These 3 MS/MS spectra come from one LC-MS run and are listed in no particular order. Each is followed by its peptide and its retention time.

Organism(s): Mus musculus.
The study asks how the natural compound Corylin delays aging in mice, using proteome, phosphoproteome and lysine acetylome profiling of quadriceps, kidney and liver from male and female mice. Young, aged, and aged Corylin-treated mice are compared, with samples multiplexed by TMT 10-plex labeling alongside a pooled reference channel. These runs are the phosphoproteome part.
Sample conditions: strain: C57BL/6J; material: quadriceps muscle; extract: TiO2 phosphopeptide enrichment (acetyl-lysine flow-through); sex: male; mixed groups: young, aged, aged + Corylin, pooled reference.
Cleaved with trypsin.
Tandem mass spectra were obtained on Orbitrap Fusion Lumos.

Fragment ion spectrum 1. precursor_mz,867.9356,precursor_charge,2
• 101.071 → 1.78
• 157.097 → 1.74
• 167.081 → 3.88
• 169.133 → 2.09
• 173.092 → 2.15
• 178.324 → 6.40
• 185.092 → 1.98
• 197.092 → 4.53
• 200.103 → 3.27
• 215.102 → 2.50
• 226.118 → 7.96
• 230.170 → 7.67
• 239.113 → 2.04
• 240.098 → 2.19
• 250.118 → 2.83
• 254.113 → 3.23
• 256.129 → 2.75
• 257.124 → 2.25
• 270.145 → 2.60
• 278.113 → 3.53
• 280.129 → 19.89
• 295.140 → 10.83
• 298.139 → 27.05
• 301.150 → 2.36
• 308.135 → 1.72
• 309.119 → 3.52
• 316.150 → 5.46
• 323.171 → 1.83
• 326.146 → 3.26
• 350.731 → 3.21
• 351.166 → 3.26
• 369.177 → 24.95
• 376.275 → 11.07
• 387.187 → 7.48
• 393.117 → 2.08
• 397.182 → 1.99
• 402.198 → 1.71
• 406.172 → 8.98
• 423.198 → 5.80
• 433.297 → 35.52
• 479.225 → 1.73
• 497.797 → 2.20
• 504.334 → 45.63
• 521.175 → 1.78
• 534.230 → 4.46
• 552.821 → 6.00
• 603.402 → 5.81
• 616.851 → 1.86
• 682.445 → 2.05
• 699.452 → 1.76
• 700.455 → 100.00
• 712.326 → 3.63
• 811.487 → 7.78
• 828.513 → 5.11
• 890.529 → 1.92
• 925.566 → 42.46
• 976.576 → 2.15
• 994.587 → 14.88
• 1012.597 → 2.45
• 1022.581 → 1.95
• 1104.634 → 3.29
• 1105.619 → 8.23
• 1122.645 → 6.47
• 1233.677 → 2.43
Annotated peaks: 101.07 [Imm-Q], 173.09 [int(TA)], 197.09 [b2-18], 200.10 [int(AQ)], 215.10 [b2], 226.12 [int(PQ)], 230.17 [tag ion], 257.12 [int(QQ)], 298.14 [b3-18], 301.15 [int(TAQ)], 316.15 [b3], 323.17 [int(PQP)], 369.18 [b4-18], 376.28 [y1], 387.19 [b4], 393.12 [int(QS(ph)P)], 402.20 [int(TTAQ)], 433.30 [y2], 497.80 [y8-98^2+], 504.33 [y3], 521.18 [int(QQS(ph)P)], 603.40 [y4], 700.46 [y5], 712.33 [b7-98], 811.49 [y6-17], 828.51 [y6], 925.57 [y7], 994.59 [y8-98], 1122.65 [y9-98]
Match: (ac)-ATTAQQS(ph)PQPVAGK(tmt) (confident, 99%)
RT (min): 25.1

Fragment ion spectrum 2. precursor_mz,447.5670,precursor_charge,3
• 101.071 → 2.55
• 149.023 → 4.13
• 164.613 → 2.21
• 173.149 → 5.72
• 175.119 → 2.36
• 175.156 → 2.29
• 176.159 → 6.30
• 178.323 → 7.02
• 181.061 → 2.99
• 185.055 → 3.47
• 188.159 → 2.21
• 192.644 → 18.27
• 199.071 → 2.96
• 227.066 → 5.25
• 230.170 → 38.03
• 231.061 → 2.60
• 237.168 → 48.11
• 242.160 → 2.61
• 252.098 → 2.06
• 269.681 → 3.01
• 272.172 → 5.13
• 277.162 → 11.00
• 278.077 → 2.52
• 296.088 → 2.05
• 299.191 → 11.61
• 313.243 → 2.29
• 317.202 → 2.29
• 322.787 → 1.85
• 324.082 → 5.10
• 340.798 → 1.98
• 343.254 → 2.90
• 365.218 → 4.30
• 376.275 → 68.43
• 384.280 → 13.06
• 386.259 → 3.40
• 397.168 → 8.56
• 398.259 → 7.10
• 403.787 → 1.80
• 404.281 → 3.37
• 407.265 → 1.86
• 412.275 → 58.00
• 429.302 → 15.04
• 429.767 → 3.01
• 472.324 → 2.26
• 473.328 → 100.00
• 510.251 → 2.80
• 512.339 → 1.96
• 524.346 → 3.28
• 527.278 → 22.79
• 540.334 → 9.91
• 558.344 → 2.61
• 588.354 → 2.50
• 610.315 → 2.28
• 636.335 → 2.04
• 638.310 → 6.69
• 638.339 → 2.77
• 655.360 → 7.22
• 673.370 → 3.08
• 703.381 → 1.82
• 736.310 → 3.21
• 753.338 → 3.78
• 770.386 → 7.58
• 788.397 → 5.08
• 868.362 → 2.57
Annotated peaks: 101.07 [Imm-Q], 230.17 [tag ion], 231.06 [int(DD)], 237.17 [y2^2+], 376.28 [y1], 397.17 [b1], 412.28 [b2-98], 473.33 [y2], 510.25 [b2], 540.33 [b3-98], 588.35 [y3], 610.32 [a3], 638.31 [b3], 655.36 [b4-98], 703.38 [y4], 736.31 [b4-17], 753.34 [b4], 770.39 [b5-98], 868.36 [b5]
Match: (tmt)-S(ph)LQDDPK(tmt) (confident, 99%)
RT (min): 29.6

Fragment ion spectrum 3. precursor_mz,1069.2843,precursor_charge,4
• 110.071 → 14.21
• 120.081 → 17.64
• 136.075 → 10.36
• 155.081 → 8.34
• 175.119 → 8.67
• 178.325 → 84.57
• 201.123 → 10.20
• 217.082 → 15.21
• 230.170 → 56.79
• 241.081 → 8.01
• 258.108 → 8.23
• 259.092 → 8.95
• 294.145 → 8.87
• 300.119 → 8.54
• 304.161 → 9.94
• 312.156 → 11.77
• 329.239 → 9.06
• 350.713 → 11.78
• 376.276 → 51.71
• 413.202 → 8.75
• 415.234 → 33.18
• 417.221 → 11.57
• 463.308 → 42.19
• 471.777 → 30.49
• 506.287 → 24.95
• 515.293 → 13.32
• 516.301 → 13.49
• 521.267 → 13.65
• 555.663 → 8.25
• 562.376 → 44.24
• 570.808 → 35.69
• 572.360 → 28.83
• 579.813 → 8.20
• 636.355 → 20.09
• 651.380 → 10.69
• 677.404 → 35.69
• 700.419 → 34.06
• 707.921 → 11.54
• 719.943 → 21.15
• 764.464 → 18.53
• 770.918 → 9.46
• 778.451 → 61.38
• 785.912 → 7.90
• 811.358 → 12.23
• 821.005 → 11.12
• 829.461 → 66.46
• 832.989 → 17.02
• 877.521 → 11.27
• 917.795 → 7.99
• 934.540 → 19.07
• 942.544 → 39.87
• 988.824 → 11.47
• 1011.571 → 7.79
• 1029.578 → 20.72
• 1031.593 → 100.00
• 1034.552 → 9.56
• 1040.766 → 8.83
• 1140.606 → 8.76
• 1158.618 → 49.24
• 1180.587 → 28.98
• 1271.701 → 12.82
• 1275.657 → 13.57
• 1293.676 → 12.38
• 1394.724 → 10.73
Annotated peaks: 110.07 [Imm-H], 155.08 [int(PG)], 201.12 [int(LS)], 217.08 [int(SE)], 230.17 [tag ion], 258.11 [int(QE)], 329.24 [b1], 376.28 [y1], 463.31 [y2], 516.30 [y8^2+], 562.38 [y3], 572.36 [b4], 677.40 [y4], 700.42 [b5], 778.45 [y5], 829.46 [b6], 877.52 [y6], 917.80 [b23^3+], 934.54 [y7], 942.54 [b7], 1011.57 [b8-18], 1029.58 [b8], 1031.59 [y8], 1140.61 [b9-18], 1158.62 [b9], 1180.59 [y9], 1271.70 [b10], 1275.66 [y10-18], 1293.68 [y10], 1394.72 [y11]
Match: (tmt)-VGSVQELSELSETVLETLHDAM(ox)HETLC(mmts)PGVTDVSK(tmt) (confident, 99%)
RT (min): 86.3